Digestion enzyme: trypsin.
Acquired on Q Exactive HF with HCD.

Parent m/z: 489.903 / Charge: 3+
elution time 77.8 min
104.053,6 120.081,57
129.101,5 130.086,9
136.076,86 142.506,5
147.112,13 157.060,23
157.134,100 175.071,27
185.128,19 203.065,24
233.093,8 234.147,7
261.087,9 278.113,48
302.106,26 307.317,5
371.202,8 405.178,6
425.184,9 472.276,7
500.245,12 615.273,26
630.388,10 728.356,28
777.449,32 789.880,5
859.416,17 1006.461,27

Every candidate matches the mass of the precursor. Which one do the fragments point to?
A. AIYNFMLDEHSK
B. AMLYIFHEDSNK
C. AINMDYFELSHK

AIYNFMLDEHSK, candidate A. Matched fragment ions of the b and y series: 8 for A, 1 for B and 3 for C.

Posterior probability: 99%
Ion assignments:
- 157.134: a2
- 136.076: immonium Y
- 120.081: immonium F
- 278.113: internal YN
- 728.356: y6
- 1006.461: y8
- 615.273: y5
- 185.128: b2
- 147.112: y1
- 500.245: y4
- 130.086: y1-NH3
- 425.184: internal YNF
- 371.202: y3
- 234.147: y2
- 104.053: immonium M
- 129.101: y1-H2O